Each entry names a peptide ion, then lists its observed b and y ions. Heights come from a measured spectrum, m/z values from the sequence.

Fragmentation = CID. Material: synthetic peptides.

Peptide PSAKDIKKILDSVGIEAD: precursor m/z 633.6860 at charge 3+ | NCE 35
205.082/597 y2
334.124/448 y3
491.308/299 b9++
499.251/896 b5
504.230/299 y5
547.850/597 b10++
580.314/1045 y11++
603.298/448 y6
605.364/2239 b11++
612.335/597 b6
648.880/149 b12++
690.330/597 y7
698.414/1344 b13++
700.903/2389 y13++
726.925/2239 b14++
740.430/299 b7
783.467/10000 b15++
805.357/149 y8
847.988/7314 b16++
857.983/299 y16++
883.507/4778 b17++
901.499/299 y17++

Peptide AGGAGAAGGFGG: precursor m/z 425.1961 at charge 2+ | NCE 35
129.066/618 b2
133.061/515 y2
186.087/206 b3
257.124/515 b4
280.129/515 y3
314.146/515 b5
337.151/1237 y4
385.183/7111 b6
394.172/5153 y5
456.220/3815 b7
465.209/10000 y6
513.242/1443 b8
536.246/722 y7
570.263/515 b9
593.268/1237 y8
664.305/206 y9
717.331/2267 b10
774.353/515 b11

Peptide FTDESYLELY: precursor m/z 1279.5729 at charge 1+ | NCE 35
493.193/600 b4
700.355/200 y5
743.288/600 b6
787.387/200 y6
856.372/1400 b7
916.430/200 y7
985.415/4099 b8
1098.499/10000 b9

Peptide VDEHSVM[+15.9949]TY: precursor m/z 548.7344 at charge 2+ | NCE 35
182.081/2500 y1
283.129/6499 y2
430.164/1500 y3
458.197/3999 b8++
481.204/1000 b4
667.305/3000 b6
814.340/10000 b7
915.388/4500 b8

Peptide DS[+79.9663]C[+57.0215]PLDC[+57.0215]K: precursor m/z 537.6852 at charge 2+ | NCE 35
283.033/900 b2
307.143/10000 y2
316.657/500 y5++
396.673/900 y6++
422.170/4299 y3
443.063/2900 b3
480.172/5801 y7++
632.307/8198 y5
653.200/1500 b5
768.227/2300 b6
792.338/1400 y6
928.258/700 b7

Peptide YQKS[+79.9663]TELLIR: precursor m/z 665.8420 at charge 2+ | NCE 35
288.203/2400 y2
292.129/7300 b2
401.287/2400 y3
409.160/100 b6++
420.224/2800 b3
465.702/400 b7++
514.371/6499 y4
520.281/10000 y8++
522.244/7998 b8++
578.786/500 b9++
584.310/200 y9++
587.223/1500 b4
643.414/3401 y5
688.270/900 b5
744.461/4700 y6
817.313/1000 b6
911.460/6001 y7
930.397/700 b7
1039.555/2900 y8
1043.481/1100 b8
1156.565/1500 b9